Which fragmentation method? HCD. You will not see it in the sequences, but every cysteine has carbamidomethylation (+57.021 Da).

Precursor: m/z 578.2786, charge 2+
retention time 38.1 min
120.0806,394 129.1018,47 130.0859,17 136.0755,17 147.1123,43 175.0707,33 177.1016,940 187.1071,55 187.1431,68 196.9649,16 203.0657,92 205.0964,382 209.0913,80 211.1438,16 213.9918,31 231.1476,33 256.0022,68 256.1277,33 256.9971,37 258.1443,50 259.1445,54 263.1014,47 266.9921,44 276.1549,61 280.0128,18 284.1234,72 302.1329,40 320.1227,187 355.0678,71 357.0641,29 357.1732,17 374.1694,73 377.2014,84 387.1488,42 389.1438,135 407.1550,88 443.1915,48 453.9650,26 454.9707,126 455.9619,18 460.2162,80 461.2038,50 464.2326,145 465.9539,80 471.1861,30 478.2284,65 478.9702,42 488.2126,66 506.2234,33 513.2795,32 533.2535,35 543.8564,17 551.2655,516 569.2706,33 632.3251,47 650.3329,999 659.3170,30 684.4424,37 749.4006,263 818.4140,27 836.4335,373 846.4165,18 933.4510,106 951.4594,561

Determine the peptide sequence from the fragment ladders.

The neutral mass calculated from the precursor m/z 578.2786 and charge 2+ is 1154.543 Da.

y series | from C-terminus | start H2O + H+ (19.018):
y1 147.1123: +128.0945 = K
y2 276.1549: +129.0426 = E
y3 377.2014: +101.0465 = T
y4 464.2326: +87.0312 = S
y5 551.2655: +87.0329 = S
y6 650.3329: +99.0674 = V
y7 749.4006: +99.0677 = V
y8 836.4335: +87.0329 = S
y9 951.4594: +115.0259 = D
Between the last y ion and the whole peptide (MH+): 204.09 = possibly F + G (order not shown)

b ladder as read from the N-terminus, with a proton (1.007) as the base:
b2 205.0964: +204.0891 = possibly F + G (order not shown)
b3 320.1227: +115.0263 = D
b4 407.1550: +87.0323 = S
b5 506.2234: +99.0684 = V

Result: [204.0891]DSVVSSTEK, incomplete where a mass is shown.

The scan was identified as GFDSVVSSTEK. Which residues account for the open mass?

204.0891 = GF (calculated 204.090)
The whole peptide comes to 1154.546 Da, against 1154.543 measured.

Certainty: firm
Ions assigned:
* 147.1123 = y1+
* 276.1549 = y2+
* 377.2014 = y3+
* 464.2326 = y4+
* 551.2655 = y5+
* 650.3329 = y6+
* 749.4006 = y7+
* 836.4335 = y8+
* 951.4594 = y9+
* 205.0964 = b2+
* 320.1227 = b3+
* 407.1550 = b4+
* 506.2234 = b5+
* 129.1018 = y1-H2O+
* 130.0859 = y1-NH3+
* 258.1443 = y2-H2O+
* 533.2535 = y5-H2O+
* 632.3251 = y6-H2O+
* 933.4510 = y9-H2O+
* 389.1438 = b4-H2O+
* 488.2126 = b5-H2O+
* 177.1016 = a2+
* 478.2284 = a5+
* 569.2706 = p-H2O++
* 175.0707 = internal SS
* 187.1071 = internal SV
* 203.0657 = internal DS
* 263.1014 = internal FD
* 284.1234 = internal DSV-H2O
* 302.1329 = internal DSV
* 120.0806 = Imm-F